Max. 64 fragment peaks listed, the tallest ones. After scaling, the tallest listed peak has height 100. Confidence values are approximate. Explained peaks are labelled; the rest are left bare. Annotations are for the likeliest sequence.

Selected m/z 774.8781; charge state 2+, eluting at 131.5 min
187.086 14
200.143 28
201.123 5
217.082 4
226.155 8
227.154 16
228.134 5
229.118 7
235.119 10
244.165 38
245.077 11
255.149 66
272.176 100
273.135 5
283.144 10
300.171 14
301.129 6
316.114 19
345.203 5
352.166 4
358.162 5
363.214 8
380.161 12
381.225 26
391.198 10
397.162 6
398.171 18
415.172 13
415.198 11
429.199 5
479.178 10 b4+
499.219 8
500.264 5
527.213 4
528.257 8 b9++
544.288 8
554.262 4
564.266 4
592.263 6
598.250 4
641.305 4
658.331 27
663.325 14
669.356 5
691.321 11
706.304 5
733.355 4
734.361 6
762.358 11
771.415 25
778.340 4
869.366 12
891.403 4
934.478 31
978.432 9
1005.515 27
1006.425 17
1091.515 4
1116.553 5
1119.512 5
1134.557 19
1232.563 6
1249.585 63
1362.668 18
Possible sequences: {"YAEDPHKLTTAM[+15.9949]R": "50%", "something unlisted": "50%"}
Observed mass: 1547.742 Da

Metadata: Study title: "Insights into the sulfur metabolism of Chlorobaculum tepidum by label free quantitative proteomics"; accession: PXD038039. Sample source (organism): Chlorobaculum tepidum TLS. Conditions of this sample: material: whole cell lysate; time: 40 hours post incubation. The peptides result from digestion with trypsin. Dissociation method: HCD.